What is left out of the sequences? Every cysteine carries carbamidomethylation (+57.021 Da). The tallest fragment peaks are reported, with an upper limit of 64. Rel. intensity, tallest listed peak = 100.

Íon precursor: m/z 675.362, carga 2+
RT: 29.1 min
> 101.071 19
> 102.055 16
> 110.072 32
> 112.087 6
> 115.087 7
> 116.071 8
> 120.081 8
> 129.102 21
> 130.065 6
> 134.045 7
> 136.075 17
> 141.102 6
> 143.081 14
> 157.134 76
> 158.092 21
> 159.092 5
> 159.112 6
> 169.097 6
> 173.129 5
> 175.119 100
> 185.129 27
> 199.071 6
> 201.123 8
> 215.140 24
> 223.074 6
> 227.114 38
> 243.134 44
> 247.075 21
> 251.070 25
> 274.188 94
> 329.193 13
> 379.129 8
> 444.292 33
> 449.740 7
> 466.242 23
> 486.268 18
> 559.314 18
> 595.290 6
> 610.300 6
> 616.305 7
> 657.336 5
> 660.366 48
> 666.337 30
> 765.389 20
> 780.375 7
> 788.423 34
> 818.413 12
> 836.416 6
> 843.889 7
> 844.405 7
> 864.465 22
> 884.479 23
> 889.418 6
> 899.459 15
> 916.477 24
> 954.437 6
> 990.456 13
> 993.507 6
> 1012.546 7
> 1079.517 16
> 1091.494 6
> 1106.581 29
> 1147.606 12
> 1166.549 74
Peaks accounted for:
ion	m/z
y1	175.119
y3	466.242
y4	595.290
y6	765.389
y7	864.465
y8	993.507
y9	1106.581
b4	486.268
b8	884.479
b9	1012.546
y1-NH3	158.092
b2-NH3	227.114
imm(Q)	101.071
imm(E)	102.055
imm(R-NH3)	112.087
imm(Y)	136.075
Assignment: SRLEVVAEQYR, 99%
Modified residues: none | Theoretical neutral mass: 1348.7099 Da | Share of listed intensity explained: 30% | Protein match: Coproporphyrin III ferrochelatase (cpfC, Q0RH75) | Protein positions: 43-53 | Protein's organism: Frankia alni | Measured neutral mass: 1348.709 Da

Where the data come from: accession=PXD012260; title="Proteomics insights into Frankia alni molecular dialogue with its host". Material from Frankia alni ACN14a was analysed. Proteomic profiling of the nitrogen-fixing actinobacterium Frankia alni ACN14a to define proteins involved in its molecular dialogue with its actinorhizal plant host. Sample details: strain: ACN14a. Enzymatic digestion was performed using trypsin. MS/MS acquired on Q Exactive.